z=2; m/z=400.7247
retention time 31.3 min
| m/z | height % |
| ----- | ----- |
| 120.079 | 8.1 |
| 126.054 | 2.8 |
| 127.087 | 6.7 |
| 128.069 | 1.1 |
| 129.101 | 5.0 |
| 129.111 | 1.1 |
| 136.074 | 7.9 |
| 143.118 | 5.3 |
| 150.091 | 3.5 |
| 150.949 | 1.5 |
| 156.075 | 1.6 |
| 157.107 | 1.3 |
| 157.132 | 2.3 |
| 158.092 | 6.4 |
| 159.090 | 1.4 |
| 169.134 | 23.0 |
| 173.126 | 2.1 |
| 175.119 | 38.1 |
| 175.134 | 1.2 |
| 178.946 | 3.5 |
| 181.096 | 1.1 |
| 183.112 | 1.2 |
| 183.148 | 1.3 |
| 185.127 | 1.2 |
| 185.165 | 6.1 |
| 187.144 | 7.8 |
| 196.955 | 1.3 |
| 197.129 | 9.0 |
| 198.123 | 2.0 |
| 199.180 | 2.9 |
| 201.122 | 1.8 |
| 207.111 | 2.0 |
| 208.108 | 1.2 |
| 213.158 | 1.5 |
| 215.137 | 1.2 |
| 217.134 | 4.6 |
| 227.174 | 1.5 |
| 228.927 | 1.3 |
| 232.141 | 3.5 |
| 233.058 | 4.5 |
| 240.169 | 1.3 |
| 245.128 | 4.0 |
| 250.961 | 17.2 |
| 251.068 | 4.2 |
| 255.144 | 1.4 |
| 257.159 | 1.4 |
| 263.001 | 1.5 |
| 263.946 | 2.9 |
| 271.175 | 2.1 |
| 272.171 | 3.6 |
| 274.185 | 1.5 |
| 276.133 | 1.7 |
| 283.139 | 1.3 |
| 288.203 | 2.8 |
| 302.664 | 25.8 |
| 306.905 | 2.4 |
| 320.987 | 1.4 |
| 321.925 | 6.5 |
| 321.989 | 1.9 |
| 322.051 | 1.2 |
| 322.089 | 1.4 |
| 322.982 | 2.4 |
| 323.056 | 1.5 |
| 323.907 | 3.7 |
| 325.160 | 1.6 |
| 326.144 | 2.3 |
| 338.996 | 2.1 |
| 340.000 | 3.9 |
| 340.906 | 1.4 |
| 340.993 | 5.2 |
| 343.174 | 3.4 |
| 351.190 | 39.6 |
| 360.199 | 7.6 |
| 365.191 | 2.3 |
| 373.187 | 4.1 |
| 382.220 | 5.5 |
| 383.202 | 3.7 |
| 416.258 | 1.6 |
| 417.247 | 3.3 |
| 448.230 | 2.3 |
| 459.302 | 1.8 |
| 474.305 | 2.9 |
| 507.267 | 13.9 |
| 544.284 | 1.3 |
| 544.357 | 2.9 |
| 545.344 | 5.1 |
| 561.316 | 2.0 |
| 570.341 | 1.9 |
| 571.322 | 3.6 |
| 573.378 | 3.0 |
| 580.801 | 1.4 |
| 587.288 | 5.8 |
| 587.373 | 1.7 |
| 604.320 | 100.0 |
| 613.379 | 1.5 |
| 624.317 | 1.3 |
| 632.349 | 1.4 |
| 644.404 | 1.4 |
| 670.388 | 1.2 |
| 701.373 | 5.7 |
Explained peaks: y1 (175.12), y2 (232.14), y3 (360.20), y4 (507.27), y5 (604.32), y5²⁺ (302.66), y6 (701.37), y6²⁺ (351.19), b2 (197.13), y1-H2O (157.11), y1-NH3 (158.09), y3-NH3 (343.17), y5-NH3 (587.29), a2 (169.13), int. PF-CO (217.13), int. PF (245.13), int. FQ (276.13), int. PFQ (373.19), imm(F) (120.08)
Proposed sequence: VPPFQGR
Conf.: confident
Molecular formula: C37H57N11O9; Matched intensity: 58%; Backbone bonds with an ion: 6 of 6; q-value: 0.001; Taxon: Salpingoeca rosetta

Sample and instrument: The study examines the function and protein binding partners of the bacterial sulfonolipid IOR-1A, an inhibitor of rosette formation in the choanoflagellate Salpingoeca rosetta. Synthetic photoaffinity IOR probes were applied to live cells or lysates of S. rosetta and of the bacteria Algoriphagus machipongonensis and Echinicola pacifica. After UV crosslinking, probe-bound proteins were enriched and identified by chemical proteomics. Proteins were subjected to digestion with trypsin.